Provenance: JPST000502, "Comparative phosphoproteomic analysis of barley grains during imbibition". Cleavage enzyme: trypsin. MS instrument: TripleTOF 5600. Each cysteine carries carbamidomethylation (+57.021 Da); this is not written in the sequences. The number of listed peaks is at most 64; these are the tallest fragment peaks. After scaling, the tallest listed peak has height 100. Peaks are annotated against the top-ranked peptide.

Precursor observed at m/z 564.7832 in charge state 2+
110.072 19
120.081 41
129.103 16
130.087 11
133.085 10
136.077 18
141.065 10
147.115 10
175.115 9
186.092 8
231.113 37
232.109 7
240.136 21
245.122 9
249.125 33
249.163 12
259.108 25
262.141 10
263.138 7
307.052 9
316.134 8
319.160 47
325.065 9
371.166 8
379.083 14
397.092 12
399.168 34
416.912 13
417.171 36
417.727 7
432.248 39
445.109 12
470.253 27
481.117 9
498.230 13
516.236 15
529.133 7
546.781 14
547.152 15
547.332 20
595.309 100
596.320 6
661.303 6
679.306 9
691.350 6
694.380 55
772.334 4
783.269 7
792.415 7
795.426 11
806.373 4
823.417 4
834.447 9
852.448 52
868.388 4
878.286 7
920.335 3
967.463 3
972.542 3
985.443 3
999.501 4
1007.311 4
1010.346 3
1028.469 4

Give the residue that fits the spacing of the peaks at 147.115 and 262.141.
It works out to 115.026, which fits aspartate (D) (residue mass 115.027).

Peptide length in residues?
Length: 10 residues.

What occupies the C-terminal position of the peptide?
Lysine [K].

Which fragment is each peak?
{"147.115": "y1", "262.141": "y2", "319.160": "y3", "432.248": "y4", "595.309": "y5", "694.380": "y6", "795.426": "y7", "852.448": "y8", "999.501": "y9", "129.103": "y1-H2O", "130.087": "y1-NH3", "834.447": "y8-H2O", "417.727": "y8-H2O++", "259.108": "b2-H2O", "316.134": "b3-H2O", "417.171": "b4-H2O", "679.306": "b6-H2O", "249.125": "a2", "263.138": "internal-VY", "120.081": "immonium F", "136.077": "immonium Y"}

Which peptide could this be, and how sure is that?
EFGTVYLGDK (99%)

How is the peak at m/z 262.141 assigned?
Assignment for m/z 262.141: y2, i.e. the last 2 residues (DK), charge 1+.

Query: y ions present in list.
y1, y2, y3, y4, y5, y6, y7, y8 and y9.